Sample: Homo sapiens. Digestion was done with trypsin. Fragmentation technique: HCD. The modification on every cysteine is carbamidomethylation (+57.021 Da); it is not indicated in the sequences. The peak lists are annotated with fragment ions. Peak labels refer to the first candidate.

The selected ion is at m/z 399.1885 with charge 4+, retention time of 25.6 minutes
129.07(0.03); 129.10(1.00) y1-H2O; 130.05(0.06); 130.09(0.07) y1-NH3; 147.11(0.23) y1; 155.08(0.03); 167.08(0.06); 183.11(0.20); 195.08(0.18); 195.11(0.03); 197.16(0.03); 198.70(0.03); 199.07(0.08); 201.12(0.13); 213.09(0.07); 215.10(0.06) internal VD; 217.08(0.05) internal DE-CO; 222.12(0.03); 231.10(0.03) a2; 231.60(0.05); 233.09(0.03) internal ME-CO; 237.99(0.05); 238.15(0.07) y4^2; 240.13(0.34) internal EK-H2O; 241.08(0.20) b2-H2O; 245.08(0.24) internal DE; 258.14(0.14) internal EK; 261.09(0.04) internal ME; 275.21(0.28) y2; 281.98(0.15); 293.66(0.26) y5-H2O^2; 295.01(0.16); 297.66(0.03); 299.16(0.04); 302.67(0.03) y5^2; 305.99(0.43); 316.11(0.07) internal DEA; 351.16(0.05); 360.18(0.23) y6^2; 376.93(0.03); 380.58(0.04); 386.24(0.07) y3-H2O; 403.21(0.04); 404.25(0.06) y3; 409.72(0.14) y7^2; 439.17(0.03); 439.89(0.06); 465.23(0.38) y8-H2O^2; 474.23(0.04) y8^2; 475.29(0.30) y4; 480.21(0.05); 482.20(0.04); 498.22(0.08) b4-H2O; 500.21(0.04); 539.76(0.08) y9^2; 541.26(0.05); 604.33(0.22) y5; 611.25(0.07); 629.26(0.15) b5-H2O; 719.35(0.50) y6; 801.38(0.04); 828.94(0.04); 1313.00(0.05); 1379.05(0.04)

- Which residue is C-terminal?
  K (lysine).

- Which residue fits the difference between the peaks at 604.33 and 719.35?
  Here the gap is 115.02, a match for aspartate (D) with its residue mass of 115.03.

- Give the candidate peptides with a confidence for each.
  1) EEEKMEVDEAEKK | 99%

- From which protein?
  26S proteasome non-ATPase regulatory subunit 1 (PSMD1, Q99460), residues 850 to 862.